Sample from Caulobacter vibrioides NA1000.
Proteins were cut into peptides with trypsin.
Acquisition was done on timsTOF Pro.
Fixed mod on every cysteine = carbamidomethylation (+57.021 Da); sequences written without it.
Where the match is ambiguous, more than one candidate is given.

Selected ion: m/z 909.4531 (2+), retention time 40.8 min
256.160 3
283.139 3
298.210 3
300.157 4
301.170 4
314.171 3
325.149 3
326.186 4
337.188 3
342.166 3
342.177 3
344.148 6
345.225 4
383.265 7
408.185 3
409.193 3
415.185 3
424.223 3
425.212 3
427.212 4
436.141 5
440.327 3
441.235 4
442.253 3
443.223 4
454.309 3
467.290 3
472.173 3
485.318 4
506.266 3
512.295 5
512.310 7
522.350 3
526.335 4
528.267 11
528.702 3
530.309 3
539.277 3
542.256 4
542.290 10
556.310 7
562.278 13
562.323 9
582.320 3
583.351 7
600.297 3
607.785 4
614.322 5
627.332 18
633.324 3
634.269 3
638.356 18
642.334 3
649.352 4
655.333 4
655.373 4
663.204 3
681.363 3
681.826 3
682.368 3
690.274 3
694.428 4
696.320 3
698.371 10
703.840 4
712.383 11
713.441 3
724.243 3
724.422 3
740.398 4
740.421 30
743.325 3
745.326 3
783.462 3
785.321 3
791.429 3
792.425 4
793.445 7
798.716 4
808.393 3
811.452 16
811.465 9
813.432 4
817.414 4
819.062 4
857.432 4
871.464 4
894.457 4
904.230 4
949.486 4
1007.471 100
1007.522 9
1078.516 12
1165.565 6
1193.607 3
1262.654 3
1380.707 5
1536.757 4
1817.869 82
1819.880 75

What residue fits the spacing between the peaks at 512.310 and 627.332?
Gap of 115.022 observed, consistent with residue mass 115.027 for aspartate (D).

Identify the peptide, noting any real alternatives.
ALVVEDLAPNYAGCAVR
Assignment confidence: 0.90
Other contenders: none in contention

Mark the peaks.
283.139 int(APN); 300.157 int(DLA); 344.148 int(VED); 345.225 y_3+; 383.265 b_4+; 512.310 b_5+; 562.278 y_5+; 627.332 b_6+; 633.324 y_6+; 740.421 b_7+; 783.462 a_8+; 793.445 b_8-H2O+; 808.393 y_15-H2O++; 811.452 b_8+; 817.414 y_15++; 1007.471 y_9+; 1078.516 y_10+

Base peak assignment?
m/z 1007.471 is identified as y_9+, representing the last 9 residues (PNYAGCAVR), charge 1+.

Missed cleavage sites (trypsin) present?
Zero missed sites.

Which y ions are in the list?
y3, y5, y6, y9, y10 and y15.

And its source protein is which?
Quinone oxidoreductase (CCNA_00809, A0A0H3C6C3), residues 9 to 25.